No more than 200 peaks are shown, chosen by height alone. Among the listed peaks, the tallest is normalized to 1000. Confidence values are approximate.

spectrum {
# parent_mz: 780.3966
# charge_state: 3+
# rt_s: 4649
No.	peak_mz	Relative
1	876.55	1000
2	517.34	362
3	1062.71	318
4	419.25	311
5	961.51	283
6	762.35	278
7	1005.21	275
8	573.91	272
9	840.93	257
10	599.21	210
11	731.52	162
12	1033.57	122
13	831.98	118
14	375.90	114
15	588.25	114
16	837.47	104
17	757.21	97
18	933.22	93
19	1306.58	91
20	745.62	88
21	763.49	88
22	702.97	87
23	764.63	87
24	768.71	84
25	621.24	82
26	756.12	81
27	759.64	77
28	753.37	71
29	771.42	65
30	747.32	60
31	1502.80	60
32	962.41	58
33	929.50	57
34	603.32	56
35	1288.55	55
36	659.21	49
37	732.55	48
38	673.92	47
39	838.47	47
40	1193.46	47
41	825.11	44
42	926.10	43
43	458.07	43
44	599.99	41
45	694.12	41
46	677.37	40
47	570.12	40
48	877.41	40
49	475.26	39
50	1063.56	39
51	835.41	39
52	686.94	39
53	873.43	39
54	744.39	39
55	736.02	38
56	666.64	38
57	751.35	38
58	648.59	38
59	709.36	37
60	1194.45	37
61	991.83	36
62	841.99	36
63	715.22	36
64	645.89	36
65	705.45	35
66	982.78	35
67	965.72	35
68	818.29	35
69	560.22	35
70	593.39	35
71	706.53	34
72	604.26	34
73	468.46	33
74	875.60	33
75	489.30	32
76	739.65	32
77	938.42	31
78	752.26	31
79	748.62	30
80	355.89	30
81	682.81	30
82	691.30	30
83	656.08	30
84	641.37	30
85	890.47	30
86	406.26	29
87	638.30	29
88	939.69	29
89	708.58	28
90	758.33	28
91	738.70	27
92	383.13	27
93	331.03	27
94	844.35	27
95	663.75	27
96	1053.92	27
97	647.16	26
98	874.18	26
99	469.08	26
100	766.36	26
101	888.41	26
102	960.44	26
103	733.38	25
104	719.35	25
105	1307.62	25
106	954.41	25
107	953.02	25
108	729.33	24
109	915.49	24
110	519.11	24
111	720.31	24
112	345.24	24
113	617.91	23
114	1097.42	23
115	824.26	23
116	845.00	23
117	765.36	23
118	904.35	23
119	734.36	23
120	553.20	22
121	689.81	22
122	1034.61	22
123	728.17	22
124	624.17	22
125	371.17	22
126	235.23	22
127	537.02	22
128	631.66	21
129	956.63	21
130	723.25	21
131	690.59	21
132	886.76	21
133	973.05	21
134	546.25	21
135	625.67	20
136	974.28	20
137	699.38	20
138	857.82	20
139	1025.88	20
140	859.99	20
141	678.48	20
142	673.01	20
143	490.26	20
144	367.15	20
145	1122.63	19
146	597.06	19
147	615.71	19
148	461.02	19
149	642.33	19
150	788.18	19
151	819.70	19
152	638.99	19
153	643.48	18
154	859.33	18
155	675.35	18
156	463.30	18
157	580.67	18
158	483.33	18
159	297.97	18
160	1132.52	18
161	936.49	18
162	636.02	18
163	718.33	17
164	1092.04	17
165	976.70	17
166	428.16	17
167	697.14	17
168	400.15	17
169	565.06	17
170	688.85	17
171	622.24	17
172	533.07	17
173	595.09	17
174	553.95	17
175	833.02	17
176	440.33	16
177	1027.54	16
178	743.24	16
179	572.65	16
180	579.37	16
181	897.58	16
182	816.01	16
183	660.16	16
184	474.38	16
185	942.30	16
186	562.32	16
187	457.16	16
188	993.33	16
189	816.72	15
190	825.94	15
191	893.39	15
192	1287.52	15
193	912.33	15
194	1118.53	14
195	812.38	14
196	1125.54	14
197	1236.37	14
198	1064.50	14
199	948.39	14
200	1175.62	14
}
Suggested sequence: SQDSGIAEM(+15.99)EELPVPHNIK(+229.16), very high, 99%
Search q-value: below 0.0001 | Source protein: Phytanoyl-CoA hydroxylase-interacting protein-like (PHYHIPL, Q96FC7) | Location: 39-57 | Protein's organism: Homo sapiens | Residues the ladder does not order: S1-Q2, E8-M9, P13-V14, P15-H16, I18-K19
Labelled peaks: b3 at 331.03 | y5²⁺ at 419.25 | b5-NH3 at 458.07 | y2 at 489.30 | y7²⁺ at 517.34 | y8²⁺ at 573.91 | b6 at 588.25 | y3 at 603.32 | b7 at 659.21 | b7 13C at 660.16 | y10²⁺ at 702.97 | y12-H2O²⁺ at 831.98 | y5 at 837.47 | y5 13C at 838.47 | y12²⁺ at 840.93 | y13²⁺ at 876.55 | y14²⁺ at 933.22 | y15²⁺ at 961.51 | y16²⁺ at 1005.21 | y7 at 1033.57 | y7 13C at 1034.61 | y17²⁺ at 1062.71 | b11 at 1193.46 | b11 13C at 1194.45 | b12 at 1306.58 | b12 13C at 1307.62

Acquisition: Organism of origin: Homo sapiens. Peptides were produced with trypsin as the protease. Note that the data were acquired on Orbitrap Fusion Lumos with CID fragmentation. Expect fragment mass errors of up to 0.5 m/z.